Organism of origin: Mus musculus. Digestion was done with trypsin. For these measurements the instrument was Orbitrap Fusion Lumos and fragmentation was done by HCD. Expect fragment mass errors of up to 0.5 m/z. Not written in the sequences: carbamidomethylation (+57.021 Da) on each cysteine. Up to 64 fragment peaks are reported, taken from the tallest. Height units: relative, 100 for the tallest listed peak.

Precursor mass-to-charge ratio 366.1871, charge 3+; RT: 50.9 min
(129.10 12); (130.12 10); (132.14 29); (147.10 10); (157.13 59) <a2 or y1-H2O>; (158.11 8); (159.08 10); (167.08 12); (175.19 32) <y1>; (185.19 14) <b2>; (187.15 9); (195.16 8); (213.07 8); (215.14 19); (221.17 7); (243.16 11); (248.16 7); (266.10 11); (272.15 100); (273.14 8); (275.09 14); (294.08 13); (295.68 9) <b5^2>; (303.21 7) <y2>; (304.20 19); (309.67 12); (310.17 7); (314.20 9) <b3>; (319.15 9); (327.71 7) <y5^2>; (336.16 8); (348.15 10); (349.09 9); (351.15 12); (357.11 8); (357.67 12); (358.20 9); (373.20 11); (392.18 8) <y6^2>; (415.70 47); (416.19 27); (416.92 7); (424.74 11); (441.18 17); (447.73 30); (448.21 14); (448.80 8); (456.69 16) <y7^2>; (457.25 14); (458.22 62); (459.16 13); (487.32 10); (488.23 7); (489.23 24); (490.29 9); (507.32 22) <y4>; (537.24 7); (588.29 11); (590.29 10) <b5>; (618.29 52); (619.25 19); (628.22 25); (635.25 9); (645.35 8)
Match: AIEEM(+15.99)GFKR [very strong, 99%]
Mods: oxidation on M5
Molecular formula: C47H77N13O15S
Error: +1.1 ppm
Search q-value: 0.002
Protein match: ATP-dependent RNA helicase DDX18 (Ddx18, Q8K363)
Order taken from the database: A1-I2, G6-F7